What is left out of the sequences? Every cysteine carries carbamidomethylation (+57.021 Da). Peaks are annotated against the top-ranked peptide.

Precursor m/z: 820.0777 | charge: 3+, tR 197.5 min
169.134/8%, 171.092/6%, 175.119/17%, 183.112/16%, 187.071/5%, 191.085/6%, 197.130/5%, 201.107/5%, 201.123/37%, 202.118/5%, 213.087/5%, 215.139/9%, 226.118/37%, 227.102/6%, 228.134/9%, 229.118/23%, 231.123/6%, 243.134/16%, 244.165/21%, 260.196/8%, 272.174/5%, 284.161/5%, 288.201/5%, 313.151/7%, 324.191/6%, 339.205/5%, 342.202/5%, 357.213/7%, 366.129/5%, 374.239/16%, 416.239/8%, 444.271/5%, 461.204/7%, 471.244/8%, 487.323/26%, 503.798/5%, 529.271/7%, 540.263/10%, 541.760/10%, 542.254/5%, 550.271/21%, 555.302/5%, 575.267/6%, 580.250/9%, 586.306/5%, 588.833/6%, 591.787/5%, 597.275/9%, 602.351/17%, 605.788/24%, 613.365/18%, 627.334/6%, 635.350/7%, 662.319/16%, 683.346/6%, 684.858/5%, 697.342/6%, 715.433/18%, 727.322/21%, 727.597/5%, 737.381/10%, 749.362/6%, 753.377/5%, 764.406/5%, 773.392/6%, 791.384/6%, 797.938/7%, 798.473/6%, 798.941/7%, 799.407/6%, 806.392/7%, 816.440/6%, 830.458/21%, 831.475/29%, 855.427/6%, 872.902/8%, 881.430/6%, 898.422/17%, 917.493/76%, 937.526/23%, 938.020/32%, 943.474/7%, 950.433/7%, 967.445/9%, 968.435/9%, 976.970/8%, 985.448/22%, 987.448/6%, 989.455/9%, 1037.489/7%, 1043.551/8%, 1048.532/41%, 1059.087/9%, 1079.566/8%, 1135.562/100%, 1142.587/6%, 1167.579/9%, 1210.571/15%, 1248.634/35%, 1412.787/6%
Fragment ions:
183.112,IS-H2O internal
201.123,IS internal
213.087,PD internal
226.118,PQ internal
228.134,LN internal
229.118,DI internal
244.165,y4^2+
260.196,y2
313.151,SPQ internal
342.202,IDL internal
357.213,y3-NH3
374.239,y3
487.323,y4
541.760,b9^2+
597.275,b10-NH3^2+
602.351,y5
605.788,b10^2+
662.319,b11^2+
715.433,y6
737.381,y13^2+
830.458,y7
898.422,b7
917.493,y8
967.445,b8-H2O
968.435,b8-NH3
985.448,b8
1048.532,y9
1135.562,y10
1142.587,y20^2+
1210.571,b10
1248.634,y11
Top hit: [Carbamyl]-MPDVHFKSPQISMSDIDLNLK (more likely than not); MPDVHFK[Carbamyl]SPQISMSDIDLNLK (less likely)
Same sequence; the site is what is uncertain.
Protein match: Neuroblast differentiation-associated protein AHNAK (AHNAK, Q09666)
Protein positions: 4509-4529
Protein's organism: Homo sapiens
Neutral mass: 2457.211 Da

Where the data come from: The sample under study is from Homo sapiens. Conditions of this sample: strain: LoVo. Cleaved with trypsin. These are HCD spectra.